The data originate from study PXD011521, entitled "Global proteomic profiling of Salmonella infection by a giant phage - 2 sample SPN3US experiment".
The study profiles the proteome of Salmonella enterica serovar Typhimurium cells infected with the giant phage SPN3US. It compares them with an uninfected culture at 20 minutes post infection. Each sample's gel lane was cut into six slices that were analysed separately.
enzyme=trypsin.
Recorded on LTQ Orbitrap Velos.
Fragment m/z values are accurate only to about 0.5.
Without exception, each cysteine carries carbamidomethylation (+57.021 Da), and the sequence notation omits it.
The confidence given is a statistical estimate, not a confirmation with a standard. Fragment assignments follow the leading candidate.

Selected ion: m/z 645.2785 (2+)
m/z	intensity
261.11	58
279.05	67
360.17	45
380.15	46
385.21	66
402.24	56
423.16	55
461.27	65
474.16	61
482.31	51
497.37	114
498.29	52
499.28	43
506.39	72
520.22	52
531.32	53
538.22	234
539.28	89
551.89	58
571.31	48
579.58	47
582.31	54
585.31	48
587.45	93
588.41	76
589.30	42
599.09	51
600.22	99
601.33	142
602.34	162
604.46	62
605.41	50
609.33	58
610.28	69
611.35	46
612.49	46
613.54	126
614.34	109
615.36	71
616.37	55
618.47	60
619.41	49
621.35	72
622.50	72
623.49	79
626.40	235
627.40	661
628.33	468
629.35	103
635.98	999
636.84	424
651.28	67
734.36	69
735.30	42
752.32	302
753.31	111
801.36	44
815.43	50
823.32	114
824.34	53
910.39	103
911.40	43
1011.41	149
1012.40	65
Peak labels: 423.16 y3 +EM(+15.99)K, 651.28 y5 +LD, 752.32 y6 +T, 823.32 y7 +A, 910.39 y8 +S, 1011.41 y9 +T, 279.05 b2 +YD, 380.15 b3 +T, 497.37 y9-H2O^2, 261.11 b2-H2O, 538.22 y4 or b5, 635.98 precursor-H2O^2, 753.31 y6 iso1, 824.34 y7 iso1, 911.40 y8 iso1, 1012.40 y9 iso1
Top candidate: YDTSATLDEM(+15.99)K (firm, 99%)
Modifications: oxidation on M10
Theoretical neutral mass: 1288.5493 Da
Matched intensity: 35%
Bonds covered: 6 of 10